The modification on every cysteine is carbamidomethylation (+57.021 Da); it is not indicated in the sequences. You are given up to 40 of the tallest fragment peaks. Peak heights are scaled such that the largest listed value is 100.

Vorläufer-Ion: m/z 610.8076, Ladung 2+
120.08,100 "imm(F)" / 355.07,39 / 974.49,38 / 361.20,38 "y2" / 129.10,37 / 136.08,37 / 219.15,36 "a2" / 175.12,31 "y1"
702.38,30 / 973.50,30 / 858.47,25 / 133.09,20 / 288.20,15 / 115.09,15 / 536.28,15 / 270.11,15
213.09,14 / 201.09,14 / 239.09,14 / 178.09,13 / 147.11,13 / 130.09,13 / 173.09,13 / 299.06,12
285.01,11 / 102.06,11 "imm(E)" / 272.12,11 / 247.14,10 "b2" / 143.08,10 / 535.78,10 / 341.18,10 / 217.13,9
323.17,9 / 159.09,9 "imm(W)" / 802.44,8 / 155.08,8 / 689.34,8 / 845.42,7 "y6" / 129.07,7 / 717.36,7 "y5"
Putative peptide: FVEQLQDWR
Estimated confidence: confident, 99%
Theoretical neutral mass: 1219.5986 Da; Error: +1.7 ppm; Backbone bonds with an ion: 5 of 8; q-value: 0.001; Organism: Phaeodactylum tricornutum

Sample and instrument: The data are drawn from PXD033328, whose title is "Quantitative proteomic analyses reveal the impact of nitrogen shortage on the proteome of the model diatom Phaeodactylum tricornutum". The specimen is from Phaeodactylum tricornutum. The study provides a reference proteome of the model diatom Phaeodactylum tricornutum under nitrogen shortage. Cells were grown for 7 days in triplicate flasks in nitrogen-rich (10N10P) or nitrate-free (00N10P) artificial seawater medium, and proteomes were compared by label-free quantitative proteomics. Sample details: strain: Pt1 CCMP2561; material: cells; time: 7 days. The peptides result from digestion with trypsin. The spectra come from Q Exactive HF, and fragmentation was by HCD.